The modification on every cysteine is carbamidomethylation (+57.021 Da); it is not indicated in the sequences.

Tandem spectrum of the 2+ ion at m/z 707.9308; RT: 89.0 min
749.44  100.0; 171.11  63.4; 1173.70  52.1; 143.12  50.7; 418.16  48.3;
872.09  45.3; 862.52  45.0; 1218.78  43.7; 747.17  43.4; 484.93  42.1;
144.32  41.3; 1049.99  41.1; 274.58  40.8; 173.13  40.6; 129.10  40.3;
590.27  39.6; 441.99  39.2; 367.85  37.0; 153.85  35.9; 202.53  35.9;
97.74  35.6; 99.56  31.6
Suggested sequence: AVAPTILPNILHR, 90%
Modifications: none | Theoretical neutral mass: 1413.8456 Da | Error: +1.0 ppm | Share of listed intensity explained: 31% | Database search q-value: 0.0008 | Residues the ladder does not order: A1-V2, P4-I6, P8-R13
Interpreted peaks:
  143.12 a2
  171.11 b2
  749.44 y6
  862.52 y7
  1173.70 y10

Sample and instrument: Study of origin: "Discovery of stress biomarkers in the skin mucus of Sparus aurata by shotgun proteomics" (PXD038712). The sample derives from Sparus aurata. The sample: material: skin mucus; treatment: hypoxia. Protein digestion was performed with trypsin. Mass spectrometer used: Q Exactive.